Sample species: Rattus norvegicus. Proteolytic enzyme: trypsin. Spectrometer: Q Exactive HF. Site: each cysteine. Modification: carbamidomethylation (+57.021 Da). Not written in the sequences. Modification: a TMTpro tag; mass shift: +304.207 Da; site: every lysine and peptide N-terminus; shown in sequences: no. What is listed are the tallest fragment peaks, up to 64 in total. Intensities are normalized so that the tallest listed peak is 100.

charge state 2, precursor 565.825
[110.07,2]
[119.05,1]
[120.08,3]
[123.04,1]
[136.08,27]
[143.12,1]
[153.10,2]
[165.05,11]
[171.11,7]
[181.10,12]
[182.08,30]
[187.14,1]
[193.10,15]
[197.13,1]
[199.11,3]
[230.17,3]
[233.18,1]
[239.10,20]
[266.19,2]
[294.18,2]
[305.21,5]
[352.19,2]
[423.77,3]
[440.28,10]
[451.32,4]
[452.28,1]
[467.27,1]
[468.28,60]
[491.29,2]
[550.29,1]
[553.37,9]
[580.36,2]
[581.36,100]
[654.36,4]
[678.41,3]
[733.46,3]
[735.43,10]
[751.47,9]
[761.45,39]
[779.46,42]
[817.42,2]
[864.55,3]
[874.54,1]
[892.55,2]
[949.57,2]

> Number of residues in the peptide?
The peptide has 7 residues.

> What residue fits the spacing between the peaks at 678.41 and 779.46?
Observed difference: 101.05. Matching residue: threonine (T). Residue mass: 101.05.

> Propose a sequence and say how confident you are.
YLPTLGY
Confidence in the match: 99%
Could also be: none close

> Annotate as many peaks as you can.
581.36 b2, 468.28 b1, 779.46 b4, 761.45 b4-H2O, 182.08 y1, 136.08 Y immonium, 239.10 y2, 181.10 internal-PT-H2O, 440.28 a1, 751.47 a4, 553.37 a2, 171.11 internal-LG, 305.21 whole tag, 199.11 internal-PT, 678.41 b3, 864.55 a5, 892.55 b5, 949.57 b6, 352.19 y3, 874.54 b5-H2O, 143.12 internal-LG-CO, 550.29 y5

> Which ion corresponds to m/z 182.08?
At m/z 182.08 the ion is y1, which denotes the last residue (Y), charge 1+.

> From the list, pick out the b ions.
b1, b2, b3, b4, b5 and b6.